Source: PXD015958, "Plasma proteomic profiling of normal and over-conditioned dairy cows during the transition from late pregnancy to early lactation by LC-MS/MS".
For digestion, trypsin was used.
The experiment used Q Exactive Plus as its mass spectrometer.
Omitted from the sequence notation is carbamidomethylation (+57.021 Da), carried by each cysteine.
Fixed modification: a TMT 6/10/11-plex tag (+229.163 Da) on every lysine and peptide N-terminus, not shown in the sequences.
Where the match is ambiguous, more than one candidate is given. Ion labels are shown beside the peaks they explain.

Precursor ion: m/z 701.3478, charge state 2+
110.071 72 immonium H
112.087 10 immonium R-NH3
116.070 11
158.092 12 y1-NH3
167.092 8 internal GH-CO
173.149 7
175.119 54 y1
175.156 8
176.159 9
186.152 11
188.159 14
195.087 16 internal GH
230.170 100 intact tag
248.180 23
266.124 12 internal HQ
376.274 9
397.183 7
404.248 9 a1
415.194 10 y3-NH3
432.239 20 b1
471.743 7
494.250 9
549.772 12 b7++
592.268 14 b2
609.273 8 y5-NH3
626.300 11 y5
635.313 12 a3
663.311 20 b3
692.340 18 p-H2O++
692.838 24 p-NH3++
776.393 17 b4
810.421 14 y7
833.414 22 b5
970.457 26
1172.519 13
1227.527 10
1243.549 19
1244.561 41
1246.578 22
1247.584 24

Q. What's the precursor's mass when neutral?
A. With 1.00728 as the proton mass, (m/z − 1.00728) × 2 = 1400.681 Da.

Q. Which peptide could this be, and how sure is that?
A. W(ox)CAIGHQER
ID confidence: 0.90